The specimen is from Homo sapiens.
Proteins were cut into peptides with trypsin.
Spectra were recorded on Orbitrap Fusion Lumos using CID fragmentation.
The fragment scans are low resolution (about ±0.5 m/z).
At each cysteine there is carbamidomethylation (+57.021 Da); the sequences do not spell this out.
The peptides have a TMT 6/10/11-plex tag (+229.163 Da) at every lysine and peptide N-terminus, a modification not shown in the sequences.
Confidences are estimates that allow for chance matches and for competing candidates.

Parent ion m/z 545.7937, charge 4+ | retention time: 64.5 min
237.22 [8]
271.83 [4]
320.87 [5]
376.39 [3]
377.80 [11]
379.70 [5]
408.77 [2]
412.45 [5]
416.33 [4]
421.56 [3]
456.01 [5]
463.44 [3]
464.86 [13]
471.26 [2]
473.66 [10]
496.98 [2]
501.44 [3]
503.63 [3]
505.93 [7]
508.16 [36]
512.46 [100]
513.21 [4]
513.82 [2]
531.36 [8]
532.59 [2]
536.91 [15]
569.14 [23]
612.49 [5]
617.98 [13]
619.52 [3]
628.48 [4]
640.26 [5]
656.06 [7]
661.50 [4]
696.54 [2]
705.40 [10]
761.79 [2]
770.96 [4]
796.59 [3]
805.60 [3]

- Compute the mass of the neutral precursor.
  Neutral mass = 4 × (m/z − 1.00728) = 2179.146 Da.

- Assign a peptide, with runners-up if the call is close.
  1. SVPGTTSSPLVGDIS(+79.97)PK | 0.95

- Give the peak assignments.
  376.39 is y1+ | 640.26 is y3+ | 617.98 is y9++ | 661.50 is y10++ | 416.33 is b2+ | 473.66 is b8++ | 628.48 is b11++ | 770.96 is b14++ | 271.83 is y3-H3PO4++ | 612.49 is y10-H3PO4++ | 656.06 is y11-H3PO4++ | 464.86 is b8-H2O++ | 569.14 is y9-H3PO4++ or y8++

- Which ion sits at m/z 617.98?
  The peak at m/z 617.98 belongs to y9++, i.e. the last 9 residues (PLVGDISPK), charge 2+.